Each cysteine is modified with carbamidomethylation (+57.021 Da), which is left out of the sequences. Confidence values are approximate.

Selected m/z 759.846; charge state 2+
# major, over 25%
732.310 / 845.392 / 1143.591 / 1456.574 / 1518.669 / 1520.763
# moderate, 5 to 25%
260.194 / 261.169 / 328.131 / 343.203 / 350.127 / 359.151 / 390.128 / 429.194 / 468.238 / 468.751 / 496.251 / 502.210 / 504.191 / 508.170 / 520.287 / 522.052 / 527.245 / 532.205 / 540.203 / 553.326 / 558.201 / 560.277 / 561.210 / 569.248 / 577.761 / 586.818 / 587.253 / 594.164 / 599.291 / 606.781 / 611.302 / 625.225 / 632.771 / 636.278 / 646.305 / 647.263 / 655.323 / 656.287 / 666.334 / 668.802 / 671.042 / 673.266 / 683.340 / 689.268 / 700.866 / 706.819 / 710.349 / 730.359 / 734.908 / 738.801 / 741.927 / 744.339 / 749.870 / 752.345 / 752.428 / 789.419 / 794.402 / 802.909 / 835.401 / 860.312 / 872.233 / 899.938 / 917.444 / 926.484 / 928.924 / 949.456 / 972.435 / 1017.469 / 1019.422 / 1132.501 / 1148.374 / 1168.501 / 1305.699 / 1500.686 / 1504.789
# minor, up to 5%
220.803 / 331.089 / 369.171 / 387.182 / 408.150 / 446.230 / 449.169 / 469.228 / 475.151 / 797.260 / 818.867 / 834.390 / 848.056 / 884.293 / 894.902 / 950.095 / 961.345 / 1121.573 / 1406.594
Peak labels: 569.25 is y4+, 732.31 is y5+, 845.39 is y6+, 1017.47 is y8+, 1132.50 is y9+, 387.18 is b4+, 502.21 is b5+, 369.17 is b4-H2O+, 656.29 is b7-H2O+, 1518.67 is prec+
Shortlist:
1. LGSEDTAIYYCAR (90%)
Intensity explained: 25%; Backbone bonds with an ion: 5 of 12; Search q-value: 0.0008; Observed mass: 1517.677 Da

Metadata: The sample was prepared from Rattus norvegicus. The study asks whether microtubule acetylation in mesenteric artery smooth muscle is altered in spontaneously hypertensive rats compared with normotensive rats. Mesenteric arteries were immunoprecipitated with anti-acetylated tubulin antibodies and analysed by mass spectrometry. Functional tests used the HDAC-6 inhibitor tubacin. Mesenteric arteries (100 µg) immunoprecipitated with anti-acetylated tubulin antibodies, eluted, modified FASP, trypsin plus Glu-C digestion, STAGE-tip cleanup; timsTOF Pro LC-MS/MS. Experimental condition: material: mesenteric artery; extract: anti-acetylated tubulin immunoprecipitation, trypsin and Glu-C digest. The protein sample was treated with trypsin for digestion. Data were collected on timsTOF Pro. Charge deconvolution was applied to those fragments whose charge was readable.